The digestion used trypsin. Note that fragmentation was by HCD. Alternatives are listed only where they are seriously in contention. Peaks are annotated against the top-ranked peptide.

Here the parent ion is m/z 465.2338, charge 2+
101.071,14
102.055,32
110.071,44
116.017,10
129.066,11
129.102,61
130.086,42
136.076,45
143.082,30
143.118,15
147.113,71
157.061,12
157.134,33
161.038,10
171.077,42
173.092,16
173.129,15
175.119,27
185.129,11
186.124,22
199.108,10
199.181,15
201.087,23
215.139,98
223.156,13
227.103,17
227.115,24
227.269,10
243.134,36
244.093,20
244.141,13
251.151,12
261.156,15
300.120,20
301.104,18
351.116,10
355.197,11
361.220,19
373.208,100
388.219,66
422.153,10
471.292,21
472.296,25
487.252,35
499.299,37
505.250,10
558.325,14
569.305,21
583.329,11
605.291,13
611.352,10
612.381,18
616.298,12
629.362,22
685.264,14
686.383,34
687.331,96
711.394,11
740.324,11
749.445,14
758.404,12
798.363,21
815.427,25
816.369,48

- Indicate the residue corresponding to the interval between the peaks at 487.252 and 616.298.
  Between the peaks lies a gap of 129.046, matching glutamate (E), for which the residue mass is 129.043.

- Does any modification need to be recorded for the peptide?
  Nope.

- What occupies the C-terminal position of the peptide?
  Lysine (K).

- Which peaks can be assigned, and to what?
  y1 (147.113); y3 (373.208); y4 (487.252); y5 (616.298); y6 (687.331); y7 (816.369); b2 (243.134); y1-H2O (129.102); y1-NH3 (130.086); y3-H2O (355.197); y7-H2O (798.363); a2 (215.139); imm E (102.055)

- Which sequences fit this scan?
  - LEAENPEK | firm

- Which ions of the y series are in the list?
  y1, y3, y4, y5, y6 and y7.

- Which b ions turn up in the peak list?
  b2.

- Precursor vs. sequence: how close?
  Error +3.1 ppm vs. calculated m/z 465.2324.